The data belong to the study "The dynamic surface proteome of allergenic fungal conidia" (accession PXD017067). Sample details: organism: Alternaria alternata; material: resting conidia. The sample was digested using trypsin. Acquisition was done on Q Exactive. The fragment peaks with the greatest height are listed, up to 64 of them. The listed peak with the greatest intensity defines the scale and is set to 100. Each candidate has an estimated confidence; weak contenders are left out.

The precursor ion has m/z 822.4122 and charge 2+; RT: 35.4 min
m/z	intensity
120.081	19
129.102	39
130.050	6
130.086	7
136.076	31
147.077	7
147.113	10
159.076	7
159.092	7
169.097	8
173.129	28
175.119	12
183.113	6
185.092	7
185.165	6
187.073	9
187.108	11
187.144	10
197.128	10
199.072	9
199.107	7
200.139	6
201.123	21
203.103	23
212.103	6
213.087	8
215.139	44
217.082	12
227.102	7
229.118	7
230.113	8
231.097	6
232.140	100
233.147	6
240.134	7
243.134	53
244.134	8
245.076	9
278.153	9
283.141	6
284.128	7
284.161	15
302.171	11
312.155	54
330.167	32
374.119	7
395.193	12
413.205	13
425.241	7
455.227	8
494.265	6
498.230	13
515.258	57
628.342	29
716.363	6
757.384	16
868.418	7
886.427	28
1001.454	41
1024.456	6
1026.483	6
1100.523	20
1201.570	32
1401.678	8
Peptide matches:
#1 IESITVDEELPADGR, almost certain, 99%
PTMs: none
Theoretical neutral mass: 1642.8050 Da
Observed mass: 1642.810 Da
Order not shown by the fragments: I1-E2, P11-D13
Explained peaks: 232.140 y2; 515.258 y5; 312.155 b3-H2O; 243.134 b2; 215.139 a2; 1001.454 y9; 330.167 b3; 1201.570 y11; 628.342 y6; 886.427 y8; 173.129 internal SI-CO; 201.123 internal SI; 1100.523 y10; 757.384 y7; 498.230 y5-NH3; 175.119 y1; 217.082 internal ES; 302.171 a3; 199.072 internal ES-H2O; 245.076 internal DE; 187.073 internal AD; 169.097 internal PA; 1401.678 y13; 159.076 internal AD-CO; 374.119 internal DEE; 425.241 b4-H2O; 868.418 y8-H2O; 183.113 internal SI-H2O